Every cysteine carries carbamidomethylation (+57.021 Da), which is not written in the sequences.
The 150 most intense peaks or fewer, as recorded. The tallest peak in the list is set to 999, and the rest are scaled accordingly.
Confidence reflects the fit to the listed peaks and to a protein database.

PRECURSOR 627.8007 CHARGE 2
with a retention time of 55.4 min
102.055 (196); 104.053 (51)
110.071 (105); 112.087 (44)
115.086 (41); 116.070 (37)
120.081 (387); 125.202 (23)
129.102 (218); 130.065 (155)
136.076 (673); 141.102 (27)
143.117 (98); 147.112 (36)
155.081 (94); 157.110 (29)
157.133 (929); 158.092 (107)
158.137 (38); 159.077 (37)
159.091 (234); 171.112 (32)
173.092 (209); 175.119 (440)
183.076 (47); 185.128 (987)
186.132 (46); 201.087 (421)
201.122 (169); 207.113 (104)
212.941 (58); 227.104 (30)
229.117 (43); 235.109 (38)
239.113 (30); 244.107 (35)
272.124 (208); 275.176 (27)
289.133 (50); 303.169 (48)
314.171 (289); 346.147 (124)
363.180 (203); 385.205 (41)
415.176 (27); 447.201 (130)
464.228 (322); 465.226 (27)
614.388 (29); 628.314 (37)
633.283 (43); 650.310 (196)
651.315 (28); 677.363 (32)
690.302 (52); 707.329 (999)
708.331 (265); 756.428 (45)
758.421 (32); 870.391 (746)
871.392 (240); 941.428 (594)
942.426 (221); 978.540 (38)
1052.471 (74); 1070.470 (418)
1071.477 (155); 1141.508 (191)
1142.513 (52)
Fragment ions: -
Potential peptides: no confident match

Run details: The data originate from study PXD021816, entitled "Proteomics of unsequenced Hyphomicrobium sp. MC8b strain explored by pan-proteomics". This sample is of Hyphomicrobium sp. MC8b origin. The sample: strain: MC8b; material: cells; medium: mineral minimal medium; time: exponential phase; genome: PRJEB40967. Digestion: trypsin. The instrument was Q Exactive HF.